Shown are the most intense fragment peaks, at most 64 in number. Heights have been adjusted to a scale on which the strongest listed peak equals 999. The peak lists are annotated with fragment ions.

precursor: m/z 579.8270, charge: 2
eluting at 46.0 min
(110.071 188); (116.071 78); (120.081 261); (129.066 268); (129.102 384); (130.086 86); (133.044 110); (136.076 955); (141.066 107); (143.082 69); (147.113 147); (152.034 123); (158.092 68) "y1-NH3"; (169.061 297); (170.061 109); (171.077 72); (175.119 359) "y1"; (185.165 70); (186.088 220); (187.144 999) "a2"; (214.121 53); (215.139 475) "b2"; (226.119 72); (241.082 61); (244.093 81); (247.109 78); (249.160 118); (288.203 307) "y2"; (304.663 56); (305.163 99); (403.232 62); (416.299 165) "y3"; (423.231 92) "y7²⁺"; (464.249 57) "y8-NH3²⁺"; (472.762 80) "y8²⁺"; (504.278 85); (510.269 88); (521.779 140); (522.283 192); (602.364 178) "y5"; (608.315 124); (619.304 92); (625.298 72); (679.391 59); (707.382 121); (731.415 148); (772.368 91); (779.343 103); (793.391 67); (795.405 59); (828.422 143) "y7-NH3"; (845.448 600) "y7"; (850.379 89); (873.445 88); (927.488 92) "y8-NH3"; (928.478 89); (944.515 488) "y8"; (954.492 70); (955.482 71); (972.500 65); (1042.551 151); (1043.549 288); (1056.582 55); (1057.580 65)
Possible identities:
1. TLVNEADKLR	very strong
Molecular formula: C49H87N15O17; Monoisotopic mass: 1157.6404 Da; Intensity explained: 38%; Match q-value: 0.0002; Source protein: Aminopeptidase N (ANPEP, P15144); Protein positions: 820-829; Neutral mass: 1157.639 Da; Cleavage: one end was not made by the enzyme; Stretches of unproven order: T1-L2, N4-E5, A6-D7

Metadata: Taxon: Homo sapiens. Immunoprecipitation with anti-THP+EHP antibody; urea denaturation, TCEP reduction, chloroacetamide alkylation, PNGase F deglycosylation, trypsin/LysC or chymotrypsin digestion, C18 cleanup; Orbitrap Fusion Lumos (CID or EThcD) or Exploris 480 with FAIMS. Sample conditions: material: urine; method: Orbitrap Exploris 480, FAIMS 3 compensation voltages, 180 min gradient. The protein sample was treated with trypsin for digestion. Fragmented by HCD.